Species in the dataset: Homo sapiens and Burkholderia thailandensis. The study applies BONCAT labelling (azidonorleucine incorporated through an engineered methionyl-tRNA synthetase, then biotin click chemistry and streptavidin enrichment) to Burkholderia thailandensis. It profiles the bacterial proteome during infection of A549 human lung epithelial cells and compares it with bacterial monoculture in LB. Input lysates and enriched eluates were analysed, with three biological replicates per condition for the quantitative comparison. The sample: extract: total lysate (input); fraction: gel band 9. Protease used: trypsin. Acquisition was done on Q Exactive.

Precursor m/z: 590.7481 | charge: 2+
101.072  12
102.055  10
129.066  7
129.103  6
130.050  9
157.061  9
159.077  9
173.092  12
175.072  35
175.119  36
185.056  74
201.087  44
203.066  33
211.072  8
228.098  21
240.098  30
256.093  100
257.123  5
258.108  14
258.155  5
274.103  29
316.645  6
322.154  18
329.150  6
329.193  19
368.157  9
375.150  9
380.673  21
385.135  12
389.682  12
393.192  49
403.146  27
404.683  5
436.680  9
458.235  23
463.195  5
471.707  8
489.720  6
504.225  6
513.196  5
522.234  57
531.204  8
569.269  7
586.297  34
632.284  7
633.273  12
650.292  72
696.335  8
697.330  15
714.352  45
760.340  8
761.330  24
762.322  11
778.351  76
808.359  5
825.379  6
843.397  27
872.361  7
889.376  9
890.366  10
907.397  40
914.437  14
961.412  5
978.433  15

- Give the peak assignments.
  175.119 y1 +R, 322.154 y2 +M[Oxidation], 393.192 y3 +A, 522.234 y4 +E, 650.292 y5 +Q, 778.351 y6 +Q, 389.682 y6++, 907.397 y7 +E, 978.433 y8 +A, 489.720 y8++, 203.066 b2 +DS, 274.103 b3 +A, 403.146 b4 +E, 531.204 b5 +Q, 258.155 y2-CH4SO, 329.193 y3-CH4SO, 458.235 y4-CH4SO, 504.225 y4-H2O, 586.297 y5-CH4SO, 632.284 y5-H2O, 316.645 y5-H2O++, 714.352 y6-CH4SO, 760.340 y6-H2O, 761.330 y6-NH3, 380.673 y6-H2O++, 843.397 y7-CH4SO, 889.376 y7-H2O, 890.366 y7-NH3, 914.437 y8-CH4SO, 961.412 y8-NH3, 185.056 b2-H2O, 256.093 b3-H2O, 385.135 b4-H2O, 513.196 b5-H2O, 175.072 a2, 375.150 a4, 159.077 internal SA, 173.092 internal AE-CO, 201.087 internal AE, 240.098 internal EQ-H2O, 257.123 internal QQ, 258.108 internal EQ, 101.072 imm Q, 102.055 imm E

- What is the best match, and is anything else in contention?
  DSAEQQEAM[Oxidation]R (secure, 99%)

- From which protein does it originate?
  30S ribosomal protein S1 (rpsA, A0AAW9CY54, Burkholderia thailandensis), residues 532 to 541.